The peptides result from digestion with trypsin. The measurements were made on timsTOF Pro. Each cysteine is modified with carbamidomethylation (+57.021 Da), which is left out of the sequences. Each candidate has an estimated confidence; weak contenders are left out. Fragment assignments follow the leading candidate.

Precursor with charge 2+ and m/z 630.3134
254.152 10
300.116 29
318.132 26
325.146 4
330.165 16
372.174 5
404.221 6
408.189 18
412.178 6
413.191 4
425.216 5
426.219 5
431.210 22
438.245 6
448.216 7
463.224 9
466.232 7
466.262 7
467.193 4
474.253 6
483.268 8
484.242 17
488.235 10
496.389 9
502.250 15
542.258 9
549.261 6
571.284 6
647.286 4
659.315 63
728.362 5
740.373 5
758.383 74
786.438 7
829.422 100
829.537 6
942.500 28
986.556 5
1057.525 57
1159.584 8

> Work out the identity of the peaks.
300.116 b3-H2O | 318.132 b3 | 330.165 y5++ | 408.189 y3-NH3 | 425.216 y3 | 431.210 b4 | 474.253 a5 | 484.242 b5-H2O | 502.250 b5 | 571.284 y10-NH3++ | 659.315 y5 | 740.373 y6-H2O | 758.383 y6 | 829.422 y7 | 942.500 y8 | 1057.525 y9

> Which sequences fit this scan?
TTDLAVYASYR
Estimated probability: 99%

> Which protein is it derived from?
Uncharacterized protein (BKM63_04050, A0A1J7CPE8), residues 757 to 767 (not unique: other genes encoding it, 1).